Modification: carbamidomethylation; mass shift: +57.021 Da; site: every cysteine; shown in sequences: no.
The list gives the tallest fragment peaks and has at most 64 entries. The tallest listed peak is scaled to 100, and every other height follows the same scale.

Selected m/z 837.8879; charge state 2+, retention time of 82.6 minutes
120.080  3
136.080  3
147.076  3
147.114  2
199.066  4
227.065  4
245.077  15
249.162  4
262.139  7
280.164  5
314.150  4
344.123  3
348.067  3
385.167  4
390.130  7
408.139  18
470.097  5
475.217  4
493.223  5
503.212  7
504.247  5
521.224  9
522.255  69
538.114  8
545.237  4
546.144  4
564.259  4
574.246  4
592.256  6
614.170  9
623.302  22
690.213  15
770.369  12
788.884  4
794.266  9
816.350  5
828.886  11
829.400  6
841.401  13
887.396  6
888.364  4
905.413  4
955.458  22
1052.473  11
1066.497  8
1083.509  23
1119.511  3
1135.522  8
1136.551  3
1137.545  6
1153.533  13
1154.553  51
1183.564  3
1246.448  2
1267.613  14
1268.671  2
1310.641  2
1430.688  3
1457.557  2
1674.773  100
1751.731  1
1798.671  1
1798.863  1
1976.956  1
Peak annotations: Imm-F 120.080 | y1 147.114 | b2-H2O 227.065 | b2 245.077 | y2 262.139 | b3-H2O 390.130 | b3 408.139 | b4-H2O 503.212 | y4-H2O 504.247 | b4 521.224 | y4 522.255 | b5-H2O 574.246 | b5 592.256 | y5 623.302 | y6 770.369 | b7-H2O 816.350 | precursor-H2O++ 828.886 | y7 841.401 | b8-H2O 887.396 | b8-NH3 888.364 | b8 905.413 | y8 955.458 | b9 1052.473 | y9-NH3 1066.497 | y9 1083.509 | b10-H2O 1135.522 | y10-H2O 1136.551 | b10 1153.533 | y10 1154.553 | y11 1267.613 | y12 1430.688
Peptide call: EDYLAQNAFTPYDK (99%)
PTMs: none
Theoretical neutral mass: 1673.7573 Da
Precursor mass error: +2.3 ppm
Matched intensity: 63%
Bonds covered: 11 of 13
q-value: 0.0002
Measured neutral mass: 1673.761 Da
Order taken from the database: E1-D2, P11-Y12

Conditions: The analysed material came from Arabidopsis thaliana. Phosphopeptide-enriched protein digests from Arabidopsis plants analysed by LC-MS/MS on a TripleTOF 5600. The proteins were cleaved with trypsin. MS/MS acquired on TripleTOF 5600.